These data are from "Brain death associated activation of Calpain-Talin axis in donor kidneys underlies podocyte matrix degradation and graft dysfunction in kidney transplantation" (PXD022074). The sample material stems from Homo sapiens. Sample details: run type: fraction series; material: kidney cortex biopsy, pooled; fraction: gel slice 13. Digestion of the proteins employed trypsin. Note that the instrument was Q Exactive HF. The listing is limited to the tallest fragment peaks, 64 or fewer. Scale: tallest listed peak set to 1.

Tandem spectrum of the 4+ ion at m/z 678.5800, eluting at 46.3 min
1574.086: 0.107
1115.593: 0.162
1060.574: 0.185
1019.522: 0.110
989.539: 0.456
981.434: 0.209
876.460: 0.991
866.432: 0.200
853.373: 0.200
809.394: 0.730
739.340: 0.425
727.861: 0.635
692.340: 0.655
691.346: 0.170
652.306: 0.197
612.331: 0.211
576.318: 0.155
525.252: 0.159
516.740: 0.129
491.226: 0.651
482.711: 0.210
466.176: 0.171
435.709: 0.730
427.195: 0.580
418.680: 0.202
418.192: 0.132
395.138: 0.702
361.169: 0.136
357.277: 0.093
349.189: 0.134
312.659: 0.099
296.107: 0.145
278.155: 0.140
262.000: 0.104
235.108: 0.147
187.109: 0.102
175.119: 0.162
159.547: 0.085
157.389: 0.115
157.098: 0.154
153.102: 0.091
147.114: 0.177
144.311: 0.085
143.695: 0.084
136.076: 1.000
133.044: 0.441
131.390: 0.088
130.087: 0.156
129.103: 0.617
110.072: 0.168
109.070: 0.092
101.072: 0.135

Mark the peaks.
y1 +K (147.114); y2 +M (278.155); y3 +A (349.189); y5 +VQ (576.318); y6 +D (691.346); y8 +GK (876.460); y9 +I (989.539); y10 +A (1060.574); y11^2 +Y (612.331); y12^2 +C[Carbamidomethyl] (692.340); y13^2 +A (727.861); y14^2 +Y (809.394); b6 (652.306); b7 +S (739.340); b8 +N (853.373); b8^2 (427.195); b9 +Q (981.434); b9^2 (491.226); y1-H2O (129.103); y1-NH3 (130.087); b7-H2O^2 (361.169); b8-H2O^2 (418.192); b8-NH3^2 (418.680); b9-NH3^2 (482.711); internal VS (187.109); internal YA (235.108); internal YAC[Carbamidomethyl] (395.138); internal AC[Carbamidomethyl]YA (466.176); Q immonium (101.072); H immonium (110.072); C(cam) immonium (133.044); Y immonium (136.076)

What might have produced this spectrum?
KDHGDVSNQLYAC[Carbamidomethyl]YAIGKDVQAMK
Conf.: 99%
Could also be: none in contention

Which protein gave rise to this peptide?
V-type proton ATPase subunit B, kidney isoform (ATP6V1B1, P15313), residues 407 to 430.

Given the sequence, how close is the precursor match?
Calculated m/z: 678.5784; error: +2.4 ppm.